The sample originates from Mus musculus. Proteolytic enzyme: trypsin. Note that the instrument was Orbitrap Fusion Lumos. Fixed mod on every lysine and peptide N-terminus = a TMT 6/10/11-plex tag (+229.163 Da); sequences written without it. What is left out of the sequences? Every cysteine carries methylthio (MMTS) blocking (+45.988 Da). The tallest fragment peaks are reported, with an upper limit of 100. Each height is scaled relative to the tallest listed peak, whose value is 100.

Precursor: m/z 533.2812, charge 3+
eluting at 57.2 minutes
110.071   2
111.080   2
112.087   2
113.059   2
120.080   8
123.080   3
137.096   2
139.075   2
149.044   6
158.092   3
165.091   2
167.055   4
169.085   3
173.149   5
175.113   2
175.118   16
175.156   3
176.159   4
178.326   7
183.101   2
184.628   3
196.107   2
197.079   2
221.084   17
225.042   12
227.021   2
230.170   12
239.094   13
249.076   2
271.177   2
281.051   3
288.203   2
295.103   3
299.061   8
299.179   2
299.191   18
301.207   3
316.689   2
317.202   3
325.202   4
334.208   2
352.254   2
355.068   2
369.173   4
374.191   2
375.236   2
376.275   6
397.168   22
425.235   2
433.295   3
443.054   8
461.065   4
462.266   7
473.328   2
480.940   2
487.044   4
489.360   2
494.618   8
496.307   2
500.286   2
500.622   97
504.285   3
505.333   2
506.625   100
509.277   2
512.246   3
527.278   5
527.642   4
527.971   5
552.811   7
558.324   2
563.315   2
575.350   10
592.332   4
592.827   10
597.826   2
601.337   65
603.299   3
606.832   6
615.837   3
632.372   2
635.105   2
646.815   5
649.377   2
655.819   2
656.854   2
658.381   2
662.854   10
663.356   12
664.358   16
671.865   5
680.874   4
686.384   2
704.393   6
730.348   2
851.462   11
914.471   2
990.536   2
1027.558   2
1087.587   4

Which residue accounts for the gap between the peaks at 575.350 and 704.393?
A residue mass of 129.043, that of glutamate (E), matches the observed gap of 129.043.

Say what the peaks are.
175.118 (y1+); 288.203 (y2+); 375.236 (y3+); 462.266 (y4+); 575.350 (y5+); 704.393 (y6+); 851.462 (y7+); 504.285 (y8++); 552.811 (y9++); 601.337 (y10++); 397.168 (b1+); 374.191 (b4++); 512.246 (b6++); 655.819 (b9++); 158.092 (y1-NH3+); 271.177 (y2-NH3+); 558.324 (y5-NH3+); 686.384 (y6-H2O+); 990.536 (y8-NH3+); 1087.587 (y9-NH3+); 592.332 (y10-H2O++); 592.827 (y10-NH3++); 730.348 (b4-NH3+); 325.202 (b4-H3PO4++); 563.315 (b8-H3PO4++); 603.299 (b8-H2O++); 606.832 (b9-H3PO4++); 646.815 (b9-H2O++); 369.173 (a1+); 500.622 (p-H3PO4+++); 527.278 (p-H2O+++); 112.087 (immonium R-NH3); 120.080 (immonium F); 230.170 (cleaved tag)

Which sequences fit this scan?
S[Phospho]PPRFELSSLR
Conf.: 99%
Competing matches: none

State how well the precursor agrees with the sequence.
From the calculated m/z, 533.2815, an error of -0.6 ppm follows.

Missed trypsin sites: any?
missed=1; after R4.

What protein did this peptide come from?
Titin (Ttn, A2ASS6), residues 33920 to 33930.